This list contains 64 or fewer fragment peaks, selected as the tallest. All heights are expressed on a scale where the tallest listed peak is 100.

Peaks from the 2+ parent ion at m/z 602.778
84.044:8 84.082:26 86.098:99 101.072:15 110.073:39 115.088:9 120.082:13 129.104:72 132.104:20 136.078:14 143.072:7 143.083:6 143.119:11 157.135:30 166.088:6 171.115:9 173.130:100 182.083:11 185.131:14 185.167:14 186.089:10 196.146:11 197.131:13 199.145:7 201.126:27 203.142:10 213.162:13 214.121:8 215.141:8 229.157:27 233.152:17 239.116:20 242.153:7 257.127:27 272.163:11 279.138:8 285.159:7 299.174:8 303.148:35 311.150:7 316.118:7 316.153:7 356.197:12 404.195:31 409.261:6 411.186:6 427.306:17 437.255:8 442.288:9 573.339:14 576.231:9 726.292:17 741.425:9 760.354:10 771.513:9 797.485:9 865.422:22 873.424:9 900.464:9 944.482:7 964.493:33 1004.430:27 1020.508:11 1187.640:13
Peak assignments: 84.044 imm. E-18, 86.098 imm. L/I, 110.073 imm. H, 136.078 imm. Y, 173.130 a2, 182.083 y1, 201.126 b2, 279.138 y2, 316.118 DEA internal, 316.153 b3, 411.186 LC(+57.02)H internal, 576.231 y4, 760.354 y6, 1004.430 y8
Putative IDs:
1. TVDEALC(+57.02)HPY | 90%
Chemical formula: C52H77N13O18S; Explained intensity: 33%; Cleavages seen: 6 of 9; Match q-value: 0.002; Measured neutral mass: 1203.541 Da; Specificity: one end was not made by the enzyme

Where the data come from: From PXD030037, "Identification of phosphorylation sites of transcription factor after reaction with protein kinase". Organism: Malus domestica. In vitro kinase reaction products separated by 10% SDS-PAGE and stained with Coomassie; in-gel chymotrypsin digestion; nanoflow UPLC on an in-house C18 column (6-95% acetonitrile); Q Exactive top-20 data-dependent acquisition. Sample details: extract: in-gel chymotrypsin digest. Peptides were produced with chymotrypsin as the protease. Instrument: Q Exactive.